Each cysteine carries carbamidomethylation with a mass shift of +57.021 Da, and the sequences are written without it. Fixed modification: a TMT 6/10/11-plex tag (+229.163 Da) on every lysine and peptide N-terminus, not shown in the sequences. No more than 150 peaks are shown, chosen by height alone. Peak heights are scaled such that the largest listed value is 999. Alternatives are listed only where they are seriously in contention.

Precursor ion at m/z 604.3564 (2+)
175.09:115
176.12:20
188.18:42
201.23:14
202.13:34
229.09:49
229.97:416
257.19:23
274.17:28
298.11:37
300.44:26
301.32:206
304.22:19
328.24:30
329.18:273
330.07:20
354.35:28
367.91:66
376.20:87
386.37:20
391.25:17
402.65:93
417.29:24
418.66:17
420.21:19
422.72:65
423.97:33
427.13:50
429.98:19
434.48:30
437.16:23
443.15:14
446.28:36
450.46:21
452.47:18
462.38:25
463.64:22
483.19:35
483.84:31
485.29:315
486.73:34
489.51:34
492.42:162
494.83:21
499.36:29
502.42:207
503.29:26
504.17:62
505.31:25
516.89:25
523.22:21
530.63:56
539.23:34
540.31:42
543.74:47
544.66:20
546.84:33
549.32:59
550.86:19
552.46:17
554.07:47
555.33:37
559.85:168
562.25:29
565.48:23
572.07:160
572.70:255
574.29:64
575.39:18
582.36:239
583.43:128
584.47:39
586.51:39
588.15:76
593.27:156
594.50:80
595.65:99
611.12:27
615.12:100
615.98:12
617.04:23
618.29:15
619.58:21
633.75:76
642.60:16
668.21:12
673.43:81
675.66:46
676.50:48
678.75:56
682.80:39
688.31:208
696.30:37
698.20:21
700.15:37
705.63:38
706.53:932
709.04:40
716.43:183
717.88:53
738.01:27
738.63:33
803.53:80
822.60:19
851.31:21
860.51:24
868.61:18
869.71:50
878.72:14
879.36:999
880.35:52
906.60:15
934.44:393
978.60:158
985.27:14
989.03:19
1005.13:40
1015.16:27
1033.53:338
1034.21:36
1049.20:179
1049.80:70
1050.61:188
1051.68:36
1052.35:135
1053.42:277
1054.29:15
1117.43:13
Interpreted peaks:
mz,ion
175.09,y1
274.17,y2
502.42,y4
615.12,y5
716.43,y6
879.36,y7
329.18,b1
492.42,b2
593.27,b3
706.53,b4
803.53,b5
934.44,b6
1033.53,b7
485.29,y4-NH3
688.31,b4-H2O
301.32,a1
503.29,y4 13C
615.98,y5 13C
880.35,y7 13C
Best candidate: VYTLPMVR (near certain)
PTMs: only the fixed ones; Share of listed intensity explained: 46%; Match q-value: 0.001; Neutral mass: 1206.698 Da

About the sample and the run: Species in the dataset: Homo sapiens and Mus musculus. The sample: material: sorted blood reticulocytes; method: TMT multiplexed, SPS-MS3 with FAIMS; fraction: BPRP fraction 04. The digest was prepared with trypsin. Fragmentation by CID. Fragment tolerance: 0.5 m/z.